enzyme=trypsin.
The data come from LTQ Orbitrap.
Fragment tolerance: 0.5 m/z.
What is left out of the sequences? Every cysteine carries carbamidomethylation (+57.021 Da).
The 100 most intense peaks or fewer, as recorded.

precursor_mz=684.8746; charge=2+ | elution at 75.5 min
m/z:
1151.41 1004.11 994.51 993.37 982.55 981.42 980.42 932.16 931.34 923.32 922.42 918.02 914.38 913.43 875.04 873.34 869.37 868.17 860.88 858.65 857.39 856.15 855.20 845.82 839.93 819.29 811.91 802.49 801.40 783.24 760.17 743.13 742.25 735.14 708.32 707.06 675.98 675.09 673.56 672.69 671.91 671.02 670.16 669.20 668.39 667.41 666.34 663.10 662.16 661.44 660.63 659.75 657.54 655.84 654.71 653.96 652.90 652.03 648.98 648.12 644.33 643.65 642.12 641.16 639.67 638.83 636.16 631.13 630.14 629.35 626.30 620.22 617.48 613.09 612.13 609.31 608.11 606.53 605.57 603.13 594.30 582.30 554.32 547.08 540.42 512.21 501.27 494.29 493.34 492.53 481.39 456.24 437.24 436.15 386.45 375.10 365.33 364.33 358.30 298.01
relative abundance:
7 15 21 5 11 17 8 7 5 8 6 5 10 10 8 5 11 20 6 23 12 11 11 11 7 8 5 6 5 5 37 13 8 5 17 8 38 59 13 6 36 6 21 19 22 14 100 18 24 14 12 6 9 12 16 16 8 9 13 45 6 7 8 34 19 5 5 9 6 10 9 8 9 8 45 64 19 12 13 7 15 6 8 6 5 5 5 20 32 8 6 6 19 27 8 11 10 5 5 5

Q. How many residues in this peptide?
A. Residue count: 12.

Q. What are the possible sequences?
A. NFLASQVPFPSR[+6.0201] (firm)

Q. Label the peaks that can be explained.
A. 365.33 y3, 512.21 y4, 609.31 y5, 708.32 y6, 923.32 y8, 994.51 y9, 554.32 y10^2, 375.10 b3, 661.44 b6, 760.17 b7, 857.39 b8, 358.30 b3-NH3, 644.33 b6-NH3, 742.25 b7-H2O

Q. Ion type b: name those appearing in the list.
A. b3, b6, b7 and b8.